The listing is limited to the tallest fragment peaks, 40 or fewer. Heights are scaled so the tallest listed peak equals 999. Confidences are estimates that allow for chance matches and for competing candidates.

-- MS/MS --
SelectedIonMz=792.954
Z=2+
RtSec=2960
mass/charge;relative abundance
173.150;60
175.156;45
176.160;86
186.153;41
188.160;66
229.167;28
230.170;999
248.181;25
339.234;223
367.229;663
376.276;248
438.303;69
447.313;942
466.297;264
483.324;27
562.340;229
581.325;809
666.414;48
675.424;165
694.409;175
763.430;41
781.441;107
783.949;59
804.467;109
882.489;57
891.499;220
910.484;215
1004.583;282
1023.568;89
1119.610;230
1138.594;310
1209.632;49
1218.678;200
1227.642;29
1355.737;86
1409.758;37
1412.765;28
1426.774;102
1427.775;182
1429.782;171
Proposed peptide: (+229.16)-HVDLSEIDAK(+229.16) (0.99)
PTMs: a TMT 6/10/11-plex tag on the N-terminus and a TMT 6/10/11-plex tag on K10; Elemental formula: C64[13C]8H119N15[15N]2O22; Calculated monoisotopic mass: 1583.8925 Da; Intensity explained: 87%; Bonds covered: 9 of 9; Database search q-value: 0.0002; Source protein: Rhea, isoform B (rhea, Q9VSL8); Taxon: Drosophila melanogaster; Measured neutral mass: 1583.893 Da; Residues the ladder does not order: none
What each peak is:
| m/z | ion |
|---|---|
| 376.276 | y1 |
| 447.313 | y2 |
| 562.340 | y3 |
| 675.424 | y4 |
| 804.467 | y5 |
| 891.499 | y6 |
| 1004.583 | y7 |
| 1119.610 | y8 |
| 1218.678 | y9 |
| 367.229 | b1 |
| 466.297 | b2 |
| 581.325 | b3 |
| 694.409 | b4 |
| 781.441 | b5 |
| 910.484 | b6 |
| 1023.568 | b7 |
| 1138.594 | b8 |
| 1209.632 | b9 |
| 763.430 | b5-H2O |
| 339.234 | a1 |
| 438.303 | a2 |
| 666.414 | a4 |
| 882.489 | a6 |
| 783.949 | precursor-H2O++ |
| 230.170 | whole tag |

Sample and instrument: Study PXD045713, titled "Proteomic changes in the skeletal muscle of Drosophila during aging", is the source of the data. The sample comes from Drosophila melanogaster. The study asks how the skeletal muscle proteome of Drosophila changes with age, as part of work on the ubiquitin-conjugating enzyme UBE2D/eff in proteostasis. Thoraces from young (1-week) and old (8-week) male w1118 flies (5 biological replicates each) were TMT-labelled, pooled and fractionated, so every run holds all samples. Peptides were produced with trypsin as the protease. MS instrument: Orbitrap Fusion | fragmentation: HCD.